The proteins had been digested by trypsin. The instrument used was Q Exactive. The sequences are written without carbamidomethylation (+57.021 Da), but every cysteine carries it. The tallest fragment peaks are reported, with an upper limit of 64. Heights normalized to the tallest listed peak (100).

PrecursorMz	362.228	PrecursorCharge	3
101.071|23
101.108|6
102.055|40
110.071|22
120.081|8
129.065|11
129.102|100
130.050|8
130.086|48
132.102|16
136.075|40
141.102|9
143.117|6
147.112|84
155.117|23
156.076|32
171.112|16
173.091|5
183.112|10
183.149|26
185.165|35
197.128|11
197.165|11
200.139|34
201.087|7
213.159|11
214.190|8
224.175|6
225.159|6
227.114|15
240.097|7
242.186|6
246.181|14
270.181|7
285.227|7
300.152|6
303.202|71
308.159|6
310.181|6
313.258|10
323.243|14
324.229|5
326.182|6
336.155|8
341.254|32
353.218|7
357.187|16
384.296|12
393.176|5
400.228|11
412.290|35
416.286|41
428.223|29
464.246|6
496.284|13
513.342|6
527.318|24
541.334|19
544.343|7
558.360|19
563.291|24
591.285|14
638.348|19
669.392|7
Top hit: KIVAEQLGVK (prob. 99%)
Modified residues: none
Chemical formula: C49H89N13O14
Theoretical neutral mass: 1083.6652 Da
Share of listed intensity explained: 53%
Order not fixed by the main ion series: K1-I2
Fragment matches: 101.071 [imm. Q] | 101.108 [a_1] | 102.055 [imm. E] | 129.102 [y_1-H2O] | 130.086 [y_1-NH3] | 147.112 [y_1] | 214.190 [a_2] | 224.175 [b_2-H2O] | 225.159 [b_2-NH3] | 242.186 [b_2] | 246.181 [y_2] | 270.181 [int LGV] | 300.152 [int VAE] | 303.202 [y_3] | 313.258 [a_3] | 323.243 [b_3-H2O] | 324.229 [b_3-NH3] | 341.254 [b_3] | 384.296 [a_4] | 412.290 [b_4] | 416.286 [y_4] | 513.342 [a_5] | 527.318 [y_5-NH3] | 541.334 [b_5] | 544.343 [y_5] | 669.392 [b_6]